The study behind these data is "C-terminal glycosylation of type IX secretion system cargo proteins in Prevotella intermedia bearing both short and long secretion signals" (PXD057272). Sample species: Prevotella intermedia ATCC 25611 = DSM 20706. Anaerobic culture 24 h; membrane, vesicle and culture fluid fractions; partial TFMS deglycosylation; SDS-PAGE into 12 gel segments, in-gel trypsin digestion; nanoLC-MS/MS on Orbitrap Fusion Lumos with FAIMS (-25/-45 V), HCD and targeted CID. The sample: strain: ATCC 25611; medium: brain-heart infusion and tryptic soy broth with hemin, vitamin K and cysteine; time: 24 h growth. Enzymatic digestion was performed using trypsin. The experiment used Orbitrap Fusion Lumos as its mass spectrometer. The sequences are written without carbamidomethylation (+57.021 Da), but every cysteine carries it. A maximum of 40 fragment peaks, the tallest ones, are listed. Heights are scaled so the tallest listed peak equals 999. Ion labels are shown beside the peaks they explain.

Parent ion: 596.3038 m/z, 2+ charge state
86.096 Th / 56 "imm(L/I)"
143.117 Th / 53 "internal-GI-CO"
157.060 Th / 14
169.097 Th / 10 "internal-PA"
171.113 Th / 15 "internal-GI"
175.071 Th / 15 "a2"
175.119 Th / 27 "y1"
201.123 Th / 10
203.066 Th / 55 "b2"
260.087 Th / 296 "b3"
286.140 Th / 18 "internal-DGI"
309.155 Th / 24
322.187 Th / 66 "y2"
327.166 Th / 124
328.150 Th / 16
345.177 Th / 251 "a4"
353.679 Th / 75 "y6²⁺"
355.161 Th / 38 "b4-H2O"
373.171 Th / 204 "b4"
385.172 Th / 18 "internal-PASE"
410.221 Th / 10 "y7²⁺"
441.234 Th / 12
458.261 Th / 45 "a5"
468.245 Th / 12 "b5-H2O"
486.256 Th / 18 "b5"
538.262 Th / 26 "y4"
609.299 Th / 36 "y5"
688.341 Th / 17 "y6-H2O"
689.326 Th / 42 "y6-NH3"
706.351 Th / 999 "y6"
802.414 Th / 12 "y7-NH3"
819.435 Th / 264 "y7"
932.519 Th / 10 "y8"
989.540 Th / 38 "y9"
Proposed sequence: SDGIIPASEFR (0.99)
Formula: C52H82N14O18
Calculated mass: 1190.5932 Da
Mass error: -0.1 ppm
Share of listed intensity explained: 93%
Backbone bonds with an ion: 8 of 10
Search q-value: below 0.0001
Order not shown by the fragments: S1-D2, S8-E9